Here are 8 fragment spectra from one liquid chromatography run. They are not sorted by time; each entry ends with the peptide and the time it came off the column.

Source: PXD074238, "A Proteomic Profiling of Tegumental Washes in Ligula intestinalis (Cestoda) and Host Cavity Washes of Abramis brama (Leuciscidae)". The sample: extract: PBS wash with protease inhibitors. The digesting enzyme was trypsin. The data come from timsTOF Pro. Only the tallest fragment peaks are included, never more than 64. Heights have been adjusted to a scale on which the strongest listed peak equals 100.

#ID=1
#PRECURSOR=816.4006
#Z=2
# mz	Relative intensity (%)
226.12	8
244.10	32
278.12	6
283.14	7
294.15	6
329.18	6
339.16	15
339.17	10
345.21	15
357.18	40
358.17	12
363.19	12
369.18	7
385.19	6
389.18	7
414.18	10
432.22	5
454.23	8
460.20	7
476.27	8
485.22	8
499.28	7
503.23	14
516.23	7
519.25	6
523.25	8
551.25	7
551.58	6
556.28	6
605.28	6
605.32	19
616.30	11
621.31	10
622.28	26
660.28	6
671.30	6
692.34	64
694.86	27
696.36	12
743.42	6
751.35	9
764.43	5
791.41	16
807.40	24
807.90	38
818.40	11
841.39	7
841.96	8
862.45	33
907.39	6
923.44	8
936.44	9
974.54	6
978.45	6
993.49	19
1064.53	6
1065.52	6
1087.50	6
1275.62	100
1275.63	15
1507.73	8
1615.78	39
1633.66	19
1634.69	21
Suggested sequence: QDLPNAMAVSELTDK, 0.99
Fragment matches: y3 (363.19), y4 (476.27), y5 (605.32), y6 (692.34), y7 (791.41), y8 (862.45), y9 (993.49), y10 (1064.53), y12 (1275.62), y13++ (694.86), b2 (244.10), b3 (357.18), b4 (454.23), b8 (841.39), b3-H2O (339.16), b5-NH3 (551.25), b6-H2O (621.31), b6-NH3 (622.28), b9-NH3 (923.44), a3 (329.18), prec-H2O++ (807.40), int PNA (283.14), int PNAM (414.18), prec-H2O++ iso1 (807.90), y10 iso1 (1065.52)
Elution time: 47.1 minutes

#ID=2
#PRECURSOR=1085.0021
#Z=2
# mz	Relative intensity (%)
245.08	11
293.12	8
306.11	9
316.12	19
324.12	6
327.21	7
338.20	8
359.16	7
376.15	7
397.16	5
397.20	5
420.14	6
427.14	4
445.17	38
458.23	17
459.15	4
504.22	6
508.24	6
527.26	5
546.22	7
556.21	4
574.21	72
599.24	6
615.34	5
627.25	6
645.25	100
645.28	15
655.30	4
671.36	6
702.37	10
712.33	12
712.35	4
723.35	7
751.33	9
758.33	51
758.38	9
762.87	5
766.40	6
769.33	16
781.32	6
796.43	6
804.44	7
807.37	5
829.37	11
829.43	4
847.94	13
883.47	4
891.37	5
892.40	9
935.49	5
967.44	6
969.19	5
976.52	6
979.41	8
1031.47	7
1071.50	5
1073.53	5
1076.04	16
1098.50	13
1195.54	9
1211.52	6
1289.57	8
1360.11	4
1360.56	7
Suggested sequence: (pyro)-QAFDEAIAELDTLNEESYK, 0.99
Fragment matches: y3 (397.20), y5 (655.30), y6 (769.33), y9 (1098.50), y13++ (762.87), b4 (445.17), b5 (574.21), b6 (645.25), b7 (758.33), b8 (829.37), b10 (1071.50), y4-H2O (508.24), y6-H2O (751.33), b5-H2O (556.21), b6-H2O (627.25), a5 (546.22), int DEA (316.12), int TLNE (458.23)
Elution time: 73.6 minutes

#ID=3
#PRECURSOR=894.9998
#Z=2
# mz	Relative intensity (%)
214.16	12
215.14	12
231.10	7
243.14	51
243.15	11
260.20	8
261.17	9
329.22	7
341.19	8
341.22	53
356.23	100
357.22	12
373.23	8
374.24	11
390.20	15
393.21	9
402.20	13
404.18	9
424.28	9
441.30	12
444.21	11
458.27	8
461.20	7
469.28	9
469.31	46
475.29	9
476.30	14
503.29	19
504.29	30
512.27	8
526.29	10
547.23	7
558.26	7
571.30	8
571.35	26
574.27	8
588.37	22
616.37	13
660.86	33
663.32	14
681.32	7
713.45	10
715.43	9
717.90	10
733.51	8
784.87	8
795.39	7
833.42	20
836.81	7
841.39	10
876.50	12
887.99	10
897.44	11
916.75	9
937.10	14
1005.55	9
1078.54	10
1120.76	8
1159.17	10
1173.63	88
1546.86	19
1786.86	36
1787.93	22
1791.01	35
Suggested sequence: IEIIFPAEYPFKPPK, 0.95
Fragment matches: y3 (341.22), y6 (713.45), y7 (876.50), y8 (1005.55), y11++ (660.86), y13 (1546.86), b2 (243.14), b3 (356.23), b4 (469.31), b5 (616.37), b10 (1173.63), a2 (215.14), int EIIF (503.29), int PAEYP (558.26)
Elution time: 61.7 minutes

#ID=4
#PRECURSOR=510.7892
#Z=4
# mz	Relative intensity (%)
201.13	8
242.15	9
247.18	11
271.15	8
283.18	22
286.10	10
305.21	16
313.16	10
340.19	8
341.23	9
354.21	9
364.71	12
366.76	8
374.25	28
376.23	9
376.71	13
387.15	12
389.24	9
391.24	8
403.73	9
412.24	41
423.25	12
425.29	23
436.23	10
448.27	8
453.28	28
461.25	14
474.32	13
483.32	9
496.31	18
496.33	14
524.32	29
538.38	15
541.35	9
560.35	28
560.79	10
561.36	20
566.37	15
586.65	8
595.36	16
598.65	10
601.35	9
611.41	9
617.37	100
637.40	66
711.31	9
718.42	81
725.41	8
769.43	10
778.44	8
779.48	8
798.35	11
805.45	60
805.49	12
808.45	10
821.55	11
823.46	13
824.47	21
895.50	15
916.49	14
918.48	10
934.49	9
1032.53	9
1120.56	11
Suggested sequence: IVAPGKGILAADESTGSVAKR, 0.99
Fragment matches: y3 (374.25), y5 (560.35), y6 (617.37), y7 (718.42), y8 (805.45), y9 (934.49), y11 (1120.56), y11++ (560.79), b6 (566.37), b11++ (496.31), y9-H2O (916.49), int AADE (387.15), int PGKGI (453.28)
Elution time: 33.9 minutes

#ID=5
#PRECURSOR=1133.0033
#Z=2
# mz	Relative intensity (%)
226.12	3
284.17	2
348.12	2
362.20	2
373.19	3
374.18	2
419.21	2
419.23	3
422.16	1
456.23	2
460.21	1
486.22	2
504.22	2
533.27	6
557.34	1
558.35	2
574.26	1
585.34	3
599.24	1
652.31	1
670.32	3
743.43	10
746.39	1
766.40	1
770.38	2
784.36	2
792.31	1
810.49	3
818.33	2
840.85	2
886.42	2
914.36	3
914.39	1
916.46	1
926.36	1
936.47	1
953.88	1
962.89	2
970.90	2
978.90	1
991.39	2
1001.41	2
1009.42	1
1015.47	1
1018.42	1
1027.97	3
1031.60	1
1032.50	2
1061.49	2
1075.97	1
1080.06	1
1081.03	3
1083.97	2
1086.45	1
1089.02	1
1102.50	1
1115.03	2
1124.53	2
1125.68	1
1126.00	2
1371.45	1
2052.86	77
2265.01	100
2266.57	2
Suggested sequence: VIPQFMC(cam)QGGDFTNHNGTGGK, 0.99
Fragment matches: y4 (362.20), y5 (419.23), y6 (533.27), y7 (670.32), y8 (784.36), y10 (1032.50), y11++ (574.26), y16++ (840.85), y17++ (914.39), y19 (2052.86), b5 (585.34), b9 (1061.49), y7-H2O (652.31), y10-NH3 (1015.47), y19-NH3++ (1018.42), a5 (557.34), prec (2265.01), int PQF (373.19), int PQFMC(cam)Q (792.31)
Elution time: 42.2 minutes

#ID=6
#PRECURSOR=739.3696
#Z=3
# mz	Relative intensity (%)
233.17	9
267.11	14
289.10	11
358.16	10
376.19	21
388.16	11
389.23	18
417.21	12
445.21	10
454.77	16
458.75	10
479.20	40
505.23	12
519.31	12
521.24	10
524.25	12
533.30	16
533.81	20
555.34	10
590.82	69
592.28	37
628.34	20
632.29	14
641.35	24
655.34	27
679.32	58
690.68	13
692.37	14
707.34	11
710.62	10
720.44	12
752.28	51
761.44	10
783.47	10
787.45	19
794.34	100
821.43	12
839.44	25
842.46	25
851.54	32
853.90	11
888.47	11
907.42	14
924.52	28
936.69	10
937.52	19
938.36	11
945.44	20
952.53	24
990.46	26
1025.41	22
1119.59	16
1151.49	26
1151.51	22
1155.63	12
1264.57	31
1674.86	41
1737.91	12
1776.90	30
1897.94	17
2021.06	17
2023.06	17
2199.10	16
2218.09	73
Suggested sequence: EHKPSIIFIDEIDSLC(cam)GSR, 0.99
Fragment matches: y4 (479.20), y5 (592.28), y6 (679.32), y7 (794.34), y8 (907.42), y10 (1151.51), y11 (1264.57), b2 (267.11), b6 (692.37), b8 (952.53), b9++ (533.30), b10++ (590.82), b11++ (655.34), b15 (1737.91), b16 (1897.94), y8-H2O++ (445.21), b7-H2O (787.45), int IDE (358.16), int FID (376.19), b9++ iso1 (533.81)
Elution time: 58.1 minutes

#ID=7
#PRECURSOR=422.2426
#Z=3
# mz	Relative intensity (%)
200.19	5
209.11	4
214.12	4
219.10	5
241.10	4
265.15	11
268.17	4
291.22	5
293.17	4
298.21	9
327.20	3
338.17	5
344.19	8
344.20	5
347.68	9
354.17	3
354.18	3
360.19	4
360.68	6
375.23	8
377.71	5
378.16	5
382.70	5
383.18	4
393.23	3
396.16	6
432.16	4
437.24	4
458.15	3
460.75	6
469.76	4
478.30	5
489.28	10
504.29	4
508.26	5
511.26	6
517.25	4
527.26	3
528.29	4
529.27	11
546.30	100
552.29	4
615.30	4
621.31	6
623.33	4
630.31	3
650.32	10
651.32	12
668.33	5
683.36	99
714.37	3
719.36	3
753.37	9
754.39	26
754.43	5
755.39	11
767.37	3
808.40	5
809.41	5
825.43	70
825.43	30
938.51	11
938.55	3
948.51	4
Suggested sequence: NVIIAAHGNSLR, 0.99
Fragment matches: y3 (375.23), y4 (489.28), y5 (546.30), y6 (683.36), y7 (754.39), y7++ (377.71), y8 (825.43), y9 (938.51), y9++ (469.76), b2 (214.12), b3 (327.20), y5-H2O (528.29), y5-NH3 (529.27), y8-NH3 (808.40), y9-H2O++ (460.75), b9-NH3++ (437.24), int IIA (298.21), int IAAH (393.23)
Elution time: 26.8 minutes

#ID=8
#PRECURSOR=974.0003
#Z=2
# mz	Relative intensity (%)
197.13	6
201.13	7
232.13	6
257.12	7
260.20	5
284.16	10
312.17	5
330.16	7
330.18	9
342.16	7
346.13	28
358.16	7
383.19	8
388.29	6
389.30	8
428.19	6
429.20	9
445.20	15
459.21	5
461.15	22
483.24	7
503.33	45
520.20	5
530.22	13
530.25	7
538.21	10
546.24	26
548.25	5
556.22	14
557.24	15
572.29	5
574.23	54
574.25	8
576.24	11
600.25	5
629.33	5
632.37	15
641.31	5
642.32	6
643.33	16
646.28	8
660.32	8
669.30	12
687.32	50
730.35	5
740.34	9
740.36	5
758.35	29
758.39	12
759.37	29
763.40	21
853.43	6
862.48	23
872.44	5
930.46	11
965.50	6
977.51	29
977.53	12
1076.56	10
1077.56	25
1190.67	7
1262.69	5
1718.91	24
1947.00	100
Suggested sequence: DLTDELALVDVMEDKLK, 0.99
Fragment matches: y2 (260.20), y3 (388.29), y4 (503.33), y5 (632.37), y6 (763.40), y7 (862.48), y8 (977.51), y9 (1076.56), y15 (1718.91), b3 (330.16), b4 (445.20), b5 (574.23), b6 (687.32), b7 (758.35), b5-H2O (556.22), b6-H2O (669.30), b7-H2O (740.34), b8-H2O (853.43), a2 (201.13), a5 (546.24), prec-NH3++ (965.50), prec (1947.00), int TDE (346.13), int DEL (358.16), int DELA (429.20), int LTDE (459.21)
Elution time: 71.5 minutes